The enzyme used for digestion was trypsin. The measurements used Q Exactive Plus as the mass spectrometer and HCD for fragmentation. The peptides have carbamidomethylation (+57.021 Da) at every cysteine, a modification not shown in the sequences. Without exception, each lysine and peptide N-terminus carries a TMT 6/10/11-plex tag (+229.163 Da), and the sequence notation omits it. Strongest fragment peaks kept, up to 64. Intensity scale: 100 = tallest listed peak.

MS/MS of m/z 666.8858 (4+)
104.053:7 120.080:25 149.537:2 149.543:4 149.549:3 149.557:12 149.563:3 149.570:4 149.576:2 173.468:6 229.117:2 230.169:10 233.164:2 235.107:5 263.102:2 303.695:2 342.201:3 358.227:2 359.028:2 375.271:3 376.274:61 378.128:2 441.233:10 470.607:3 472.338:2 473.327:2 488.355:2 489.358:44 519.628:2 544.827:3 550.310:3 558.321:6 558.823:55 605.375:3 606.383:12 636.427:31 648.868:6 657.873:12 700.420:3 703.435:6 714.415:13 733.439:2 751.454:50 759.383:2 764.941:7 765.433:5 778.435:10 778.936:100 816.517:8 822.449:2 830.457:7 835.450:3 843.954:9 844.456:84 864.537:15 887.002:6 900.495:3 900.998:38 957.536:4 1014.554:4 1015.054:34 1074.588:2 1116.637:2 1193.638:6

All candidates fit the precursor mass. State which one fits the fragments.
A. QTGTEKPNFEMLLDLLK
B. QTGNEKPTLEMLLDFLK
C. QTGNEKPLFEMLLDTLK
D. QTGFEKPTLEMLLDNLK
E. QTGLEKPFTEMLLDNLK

B. Matched fragment ions of the b and y series: 4 for A, 16 for B, 6 for C, 3 for D and 3 for E.

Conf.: 99%
Interpreted peaks:
778.94 → b10^2
844.46 → b11^2
376.27 → y1
558.82 → b6^2
751.45 → y4
489.36 → y2
901.00 → b12^2
1015.05 → b14^2
636.43 → y3
120.08 → imm(F)
864.54 → y5
714.42 → b9^2
657.87 → b8^2
441.23 → int(PTLE)
230.17 → intact tag
104.05 → imm(M)
648.87 → b8-H2O^2
235.11 → int(DF-CO)
957.54 → b13^2
550.31 → b6-NH3^2
342.20 → int(LLD)
835.45 → b11-H2O^2
1116.64 → b6
759.38 → b5
358.23 → b1
229.12 → int(LD)
733.44 → y4-H2O
263.10 → int(DF)